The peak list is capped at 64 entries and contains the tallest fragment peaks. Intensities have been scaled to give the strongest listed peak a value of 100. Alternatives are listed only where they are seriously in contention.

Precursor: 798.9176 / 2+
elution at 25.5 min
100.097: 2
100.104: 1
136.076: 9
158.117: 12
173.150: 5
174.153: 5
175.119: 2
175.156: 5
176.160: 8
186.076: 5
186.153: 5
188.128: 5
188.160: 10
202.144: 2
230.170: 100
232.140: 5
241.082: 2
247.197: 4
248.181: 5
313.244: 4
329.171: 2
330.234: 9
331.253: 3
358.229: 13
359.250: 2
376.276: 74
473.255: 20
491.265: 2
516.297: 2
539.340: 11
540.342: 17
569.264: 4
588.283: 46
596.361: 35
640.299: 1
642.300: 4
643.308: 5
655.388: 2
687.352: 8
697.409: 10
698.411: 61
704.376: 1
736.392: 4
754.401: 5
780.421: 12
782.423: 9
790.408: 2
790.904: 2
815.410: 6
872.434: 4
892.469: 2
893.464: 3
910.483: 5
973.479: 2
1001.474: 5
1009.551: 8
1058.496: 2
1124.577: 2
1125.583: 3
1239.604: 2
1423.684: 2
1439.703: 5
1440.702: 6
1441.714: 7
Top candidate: [TMT6plex]-QDDVQGEGYK[TMT6plex] 99%
Modified residues: a TMT 6/10/11-plex tag on the N-terminus and a TMT 6/10/11-plex tag on K10
Bond coverage: 9 of 9
Taxon: Mus musculus
Measured neutral mass: 1595.821 Da
Peaks accounted for: {"230.170": "whole tag", "376.276": "y1", "588.283": "b3", "596.361": "y3", "473.255": "b2", "358.229": "b1", "539.340": "y2", "782.423": "y5", "136.076": "imm(Y)", "330.234": "a1", "687.352": "b4", "1009.551": "y7", "815.410": "b5", "1001.474": "b7", "910.483": "y6", "872.434": "b6", "893.464": "y6-NH3", "1124.577": "y8", "973.479": "a7", "359.250": "y1-NH3", "790.904": "precursor-NH3 2+ iso1", "1239.604": "y9", "892.469": "y6-H2O", "1058.496": "b8", "790.408": "precursor-NH3 2+"}

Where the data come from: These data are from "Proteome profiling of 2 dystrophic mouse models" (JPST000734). Species: Mus musculus. Sample details: strain: C57BL/6 background; material: tibialis anterior muscle; health: mixed: healthy and Duchenne muscular dystrophy models; time: 80 weeks of age; multiplexed genotypes: wild type, mdx, mdx52 (3 mice each); fraction: IEF fraction 17. Enzyme used for proteolysis: trypsin. MS instrument: Q Exactive | fragmentation: HCD.